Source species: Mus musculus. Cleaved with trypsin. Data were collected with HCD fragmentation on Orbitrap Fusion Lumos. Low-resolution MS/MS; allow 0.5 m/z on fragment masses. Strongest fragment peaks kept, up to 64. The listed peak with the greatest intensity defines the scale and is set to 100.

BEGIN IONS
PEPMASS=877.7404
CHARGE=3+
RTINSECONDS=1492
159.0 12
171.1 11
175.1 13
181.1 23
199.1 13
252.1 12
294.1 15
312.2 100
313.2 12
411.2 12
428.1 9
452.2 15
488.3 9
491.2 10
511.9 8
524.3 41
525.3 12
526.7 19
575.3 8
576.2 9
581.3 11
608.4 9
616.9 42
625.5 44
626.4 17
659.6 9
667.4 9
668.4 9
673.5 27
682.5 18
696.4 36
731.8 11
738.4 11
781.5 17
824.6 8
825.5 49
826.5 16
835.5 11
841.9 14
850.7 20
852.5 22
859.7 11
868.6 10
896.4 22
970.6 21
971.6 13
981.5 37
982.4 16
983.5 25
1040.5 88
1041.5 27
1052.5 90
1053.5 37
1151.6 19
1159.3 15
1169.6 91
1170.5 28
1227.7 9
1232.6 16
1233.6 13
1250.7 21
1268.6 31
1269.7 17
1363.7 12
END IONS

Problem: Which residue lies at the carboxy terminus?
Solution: Arginine, symbol R.

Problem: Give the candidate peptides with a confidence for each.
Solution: WQHEEAAEAPTLVEGSAEATPDHR [very strong, 99%]

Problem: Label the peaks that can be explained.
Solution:
175.1: y1
312.2: y2
524.3: y4
625.5: y5
696.4: y6
825.5: y7
896.4: y8
983.5: y9
1040.5: y10
1169.6: y11
1268.6: y12
1159.3: y22^2+
452.2: b3
581.3: b4
852.5: b7
981.5: b8
491.2: b8^2+
1052.5: b9
526.7: b9^2+
575.3: b10^2+
1363.7: b12
731.8: b13^2+
868.6: b16^2+
608.4: y5-17
1232.6: b11-18
673.5: b12-18^2+
859.7: b16-18^2+
682.5: b12^2+ or y13-18^2+
781.5: b6 or y15-18^2+
1151.6: b22-18^2+ or y11-18
1250.7: b11 or y12-18
525.3: y4 iso1
626.4: y5 iso1
826.5: y7 iso1
982.4: b8 iso1
1041.5: y10 iso1
1053.5: b9 iso1
1170.5: y11 iso1
1269.7: y12 iso1

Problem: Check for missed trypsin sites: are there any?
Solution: Zero missed sites.

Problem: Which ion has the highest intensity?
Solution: The signal at m/z 312.2 is annotated y2: the last 2 residues (HR), charge 1+.

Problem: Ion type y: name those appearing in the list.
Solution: y1, y2, y4, y5, y6, y7, y8, y9, y10, y11, y12 and y22.